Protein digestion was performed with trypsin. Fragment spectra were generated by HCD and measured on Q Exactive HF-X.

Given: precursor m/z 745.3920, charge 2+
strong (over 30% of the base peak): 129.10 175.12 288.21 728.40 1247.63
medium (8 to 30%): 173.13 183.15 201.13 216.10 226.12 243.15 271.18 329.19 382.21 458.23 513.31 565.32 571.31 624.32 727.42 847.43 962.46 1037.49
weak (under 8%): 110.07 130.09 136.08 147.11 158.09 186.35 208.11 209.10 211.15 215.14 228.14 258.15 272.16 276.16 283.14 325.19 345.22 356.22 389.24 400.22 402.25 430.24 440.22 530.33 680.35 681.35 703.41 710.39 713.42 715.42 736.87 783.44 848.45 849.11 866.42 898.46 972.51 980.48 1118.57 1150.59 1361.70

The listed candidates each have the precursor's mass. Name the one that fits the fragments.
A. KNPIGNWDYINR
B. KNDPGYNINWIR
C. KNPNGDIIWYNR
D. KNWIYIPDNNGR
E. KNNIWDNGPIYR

A (KNPIGNWDYINR). How many b and y ions does each candidate match? 8 for A, 5 for B, 4 for C, 4 for D and 4 for E.

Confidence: highly likely
Next best: KNPIGNWDYNIR (less likely)
Peak labels (best match):
* 136.08 = immonium Y
* 158.09 = y1-NH3
* 175.12 = y1
* 226.12 = b2-NH3
* 243.15 = b2
* 325.19 = NPI internal
* 382.21 = NPIG internal
* 402.25 = y3
* 565.32 = y4
* 624.32 = y10++
* 680.35 = y5
* 681.35 = y11++
* 736.87 = prec-NH3++
* 866.42 = y6
* 962.46 = y7-H2O
* 980.48 = y7
* 1037.49 = y8
* 1150.59 = y9
* 1247.63 = y10
* 1361.70 = y11